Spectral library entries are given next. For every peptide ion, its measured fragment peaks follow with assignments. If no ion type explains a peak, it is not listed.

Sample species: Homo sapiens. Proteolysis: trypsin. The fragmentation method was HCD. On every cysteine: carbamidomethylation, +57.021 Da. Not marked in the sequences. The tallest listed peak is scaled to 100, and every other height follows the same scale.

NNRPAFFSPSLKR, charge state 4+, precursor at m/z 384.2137
112.087	12	imm(R-NH3)
120.081	100	imm(F)
141.103	6	internal-PA-CO
157.109	5	y1-H2O
158.093	4	y1-NH3
169.097	9	internal-PA
175.119	91	y1
191.118	7	internal-AF-CO
219.113	4	internal-AF
229.093	6	b2
267.150	7	internal-FF-CO
295.144	6	internal-FF
300.696	29	y5^2
303.213	6	y2
335.209	6	y6-H2O^2
344.213	8	y6^2
357.199	34	a3
367.186	6	b3-H2O
368.168	24	b3-NH3
416.297	9	y3
417.744	9	y7^2
503.331	22	y4
600.383	62	y5
687.415	32	y6
834.485	7	y7
Probability: 99%

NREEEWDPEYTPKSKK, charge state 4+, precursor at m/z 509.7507
102.055	15	imm(E)
129.102	15	y1-H2O
130.086	5	y1-NH3
136.076	12	imm(Y)
147.113	9	y1
159.092	40	imm(W)
185.092	3	internal-DP-CO
199.108	14	internal-TP
213.087	4	internal-DP
226.155	6	internal-PK
227.103	21	internal-PE
254.124	3	b2-NH3
265.119	3	b4^2
271.151	5	b2
302.114	9	internal-WD
342.128	3	internal-DPE
359.870	31	y9^3
362.239	4	y3
390.166	4	internal-PEY
398.212	3	y10^3
400.191	7	b3
422.683	3	b6^2
426.251	3	y7^2
441.280	4	internal-PKSK
480.194	3	b7^2
481.768	5	y8-H2O^2
490.776	6	y8^2
501.239	4	a4
529.236	26	b4
539.301	100	y9^2
587.388	13	y5
587.811	3	y10-H2O^2
588.307	3	y10-NH3^2
596.814	17	y10^2
630.283	11	a5
658.278	67	b5
688.436	8	y6
689.855	4	y11^2
851.500	19	y7
959.383	17	b7
980.541	9	y8
1077.599	3	y9
Probability: 99%

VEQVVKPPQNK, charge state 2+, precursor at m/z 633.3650
129.102	10	y1-H2O
147.112	3	y1
200.139	5	internal-QV-CO
201.124	21	a2
226.117	3	internal-PQ
228.135	6	internal-QV
228.170	4	internal-VK
229.118	23	b2
240.098	4	internal-EQ-H2O
244.130	2	y2-NH3
258.108	7	internal-EQ
261.156	10	y2
323.172	1	internal-PPQ
327.202	1	internal-QVV
329.182	2	a3
339.165	8	b3-H2O
357.177	55	b3
371.204	1	y3-H2O
372.186	1	y3-NH3
428.249	7	a4
438.235	2	b4-H2O
455.275	2	y8^2
456.245	30	b4
486.266	9	y4
510.799	30	y9-NH3^2
519.309	25	y9^2
527.320	4	a5
555.314	12	b5
566.294	10	y5-NH3
574.827	8	y10-H2O^2
583.320	100	y5
583.831	11	y10^2
624.852	4	prec-NH3^2
694.394	4	y6-NH3
711.415	37	y6
793.453	4	y7-NH3
810.481	44	y7
892.516	2	y8-NH3
909.553	31	y8
1005.577	2	b9
1020.589	12	y9-NH3
1037.607	14	y9
1119.617	1	b10
Probability: 99%

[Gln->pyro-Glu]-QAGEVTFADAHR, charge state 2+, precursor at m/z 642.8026
102.055	23	imm(E)
110.072	25	imm(H)
120.081	36	imm(F)
155.082	5	a2
158.092	4	y1-NH3
159.077	5	internal-GE-CO
175.119	51	y1
183.077	8	b2
183.113	4	internal-VT-H2O
187.072	100	internal-GE
201.123	12	internal-VT
212.103	5	a3
240.096	4	b3
258.110	5	internal-AGE
286.139	5	internal-GEV
341.144	8	a4
369.139	26	b4
383.215	48	y3
498.238	14	y4
551.244	4	b6-H2O
569.280	26	y5
716.348	27	y6
817.394	53	y7
916.457	12	y8
Probability: 99%